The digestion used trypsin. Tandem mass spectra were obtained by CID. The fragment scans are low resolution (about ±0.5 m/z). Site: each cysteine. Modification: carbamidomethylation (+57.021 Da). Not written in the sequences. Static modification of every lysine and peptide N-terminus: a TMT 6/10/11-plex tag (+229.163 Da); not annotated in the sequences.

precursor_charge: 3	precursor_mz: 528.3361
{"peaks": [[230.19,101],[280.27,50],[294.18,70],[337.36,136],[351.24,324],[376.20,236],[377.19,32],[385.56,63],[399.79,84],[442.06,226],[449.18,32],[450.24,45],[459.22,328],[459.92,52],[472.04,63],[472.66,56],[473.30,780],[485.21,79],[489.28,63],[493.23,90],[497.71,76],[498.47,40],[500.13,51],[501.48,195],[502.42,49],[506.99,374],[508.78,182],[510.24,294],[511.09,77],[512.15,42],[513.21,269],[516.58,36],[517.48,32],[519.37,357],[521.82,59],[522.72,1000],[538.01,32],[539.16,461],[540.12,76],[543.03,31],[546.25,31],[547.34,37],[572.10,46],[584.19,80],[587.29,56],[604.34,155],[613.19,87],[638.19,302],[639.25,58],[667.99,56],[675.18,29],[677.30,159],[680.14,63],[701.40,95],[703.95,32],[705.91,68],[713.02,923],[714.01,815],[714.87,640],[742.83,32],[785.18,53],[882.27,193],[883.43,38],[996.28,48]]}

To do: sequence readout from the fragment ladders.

The precursor, m/z 528.3361 with charge state 3+, has neutral mass 1581.986 Da.

y series, read from the C-terminus, beginning at water plus a proton (19.018):
y1 376.20: +357.18 = K(+229.16)
y2 539.16: +162.96 = Y
y3 638.19: +99.03 = V
y4 785.18: +146.99 = F
y5 882.27: +97.09 = P
y6 996.28: +114.01 = N
Remainder from the last y ion to MH+: 586.71 = K(+229.16) with the terminal +229.16

b ladder as read from the N-terminus, with a proton (1.007) as the base:
b1 587.29: +586.28 = K(+229.16) with the terminal +229.16
b2 701.40: +114.11 = N

Spectrum assigned to KNPFVYK (calc. 1581.985 Da).

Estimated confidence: firm, 99%
Labelled peaks: b(2) 2+ 351.24; y(1) 376.20; y(1) isotope 377.19; b(3) 2+ 399.79; y(5) 2+ 442.06; b(4) 2+ 473.30; b(5) 2+ 522.72; y(2) 539.16; y(2) isotope 540.12; b(1) 587.29; b(6) 2+ 604.34; y(3) 638.19; y(3) isotope 639.25; b(2) 701.40; y(4) 785.18; y(5) 882.27; y(5) isotope 883.43; y(6) 996.28